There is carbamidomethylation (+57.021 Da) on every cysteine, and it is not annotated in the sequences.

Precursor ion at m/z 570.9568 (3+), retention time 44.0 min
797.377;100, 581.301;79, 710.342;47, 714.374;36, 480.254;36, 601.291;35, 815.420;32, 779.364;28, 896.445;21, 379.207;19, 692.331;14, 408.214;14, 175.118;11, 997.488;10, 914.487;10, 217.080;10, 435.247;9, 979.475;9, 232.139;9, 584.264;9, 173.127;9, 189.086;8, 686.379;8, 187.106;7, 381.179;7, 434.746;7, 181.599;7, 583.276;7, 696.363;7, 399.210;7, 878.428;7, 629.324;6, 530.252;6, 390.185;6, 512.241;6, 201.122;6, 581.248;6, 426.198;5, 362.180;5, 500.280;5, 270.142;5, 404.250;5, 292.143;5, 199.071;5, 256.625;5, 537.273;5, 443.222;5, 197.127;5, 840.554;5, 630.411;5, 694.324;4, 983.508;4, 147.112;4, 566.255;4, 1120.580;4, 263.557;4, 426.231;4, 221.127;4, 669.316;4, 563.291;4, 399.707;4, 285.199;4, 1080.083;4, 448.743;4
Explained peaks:
- 175.118: y1
- 232.139: y2
- 379.207: y3
- 480.254: y4
- 581.301: y5
- 710.342: y6
- 797.377: y7
- 896.445: y8
- 997.488: y9
- 443.222: b4
- 530.252: b5
- 601.291: b6
- 714.374: b7
- 815.420: b8
- 408.214: b8++
- 914.487: b9
- 362.180: y3-NH3
- 563.291: y5-H2O
- 692.331: y6-H2O
- 779.364: y7-H2O
- 390.185: y7-H2O++
- 878.428: y8-H2O
- 979.475: y9-H2O
- 426.198: b4-NH3
- 512.241: b5-H2O
- 256.625: b5-H2O++
- 583.276: b6-H2O
- 584.264: b6-NH3
- 292.143: b6-H2O++
- 696.363: b7-H2O
- 399.210: b8-H2O++
- 448.743: b9-H2O++
- 983.508: b10-H2O
- 686.379: a7
- 173.127: int. TV-CO
- 187.106: int. VS
- 189.086: int. SE-CO
- 199.071: int. SE-H2O
- 201.122: int. TV
- 217.080: int. SE
Match: KDAQSALTVSETTFGR
Reliability: secure
Other candidates: none found
Mods: none
Calculated mass: 1709.8584 Da
Precursor error: -5.8 ppm
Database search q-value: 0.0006
Neutral mass: 1709.849 Da
Peptide ends: one end was not made by the enzyme

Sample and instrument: Digestion enzyme: trypsin. Spectra were acquired by HCD fragmentation; the instrument was Orbitrap Fusion Lumos.